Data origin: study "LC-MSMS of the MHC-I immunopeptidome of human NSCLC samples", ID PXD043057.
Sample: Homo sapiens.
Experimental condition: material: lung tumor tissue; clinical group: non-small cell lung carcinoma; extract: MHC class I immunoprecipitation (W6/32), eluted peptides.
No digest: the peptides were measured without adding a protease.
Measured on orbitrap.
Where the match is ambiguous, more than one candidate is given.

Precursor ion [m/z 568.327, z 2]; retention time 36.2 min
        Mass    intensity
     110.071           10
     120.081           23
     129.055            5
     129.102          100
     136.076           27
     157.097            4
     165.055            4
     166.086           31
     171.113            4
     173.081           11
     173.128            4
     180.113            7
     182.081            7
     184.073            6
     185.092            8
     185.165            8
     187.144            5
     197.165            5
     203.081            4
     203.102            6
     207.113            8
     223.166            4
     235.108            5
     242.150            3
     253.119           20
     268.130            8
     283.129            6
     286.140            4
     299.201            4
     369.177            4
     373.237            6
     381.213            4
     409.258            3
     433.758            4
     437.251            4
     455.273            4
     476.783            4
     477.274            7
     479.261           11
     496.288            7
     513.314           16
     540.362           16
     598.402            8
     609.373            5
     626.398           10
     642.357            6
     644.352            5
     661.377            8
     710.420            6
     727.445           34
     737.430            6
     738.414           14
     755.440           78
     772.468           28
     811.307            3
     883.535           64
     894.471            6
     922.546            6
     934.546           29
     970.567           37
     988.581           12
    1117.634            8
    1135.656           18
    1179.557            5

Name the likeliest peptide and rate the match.
KIRDLEKSF - very high

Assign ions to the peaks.
- y1, 166.086
- y2, 253.119
- y3, 381.213
- y7, 894.471
- b4, 513.314
- b5, 626.398
- b6, 755.440
- b7, 883.535
- b8, 970.567
- y2-H2O, 235.108
- b4-NH3, 496.288
- b5-NH3, 609.373
- b6-H2O, 737.430
- b6-NH3, 738.414
- b7-NH3^2+, 433.758
- b8-H2O^2+, 476.783
- b8-NH3^2+, 477.274
- a5, 598.402
- a6, 727.445
- F immonium, 120.081

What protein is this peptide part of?
UDP-glucuronic acid decarboxylase 1 (UXS1, Q8NBZ7), residues 65 to 73.

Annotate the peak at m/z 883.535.
The signal at m/z 883.535 is annotated b7: the first 7 residues (KIRDLEK), charge 1+.

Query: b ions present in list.
b4, b5, b6, b7 and b8.

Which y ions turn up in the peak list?
y1, y2, y3 and y7.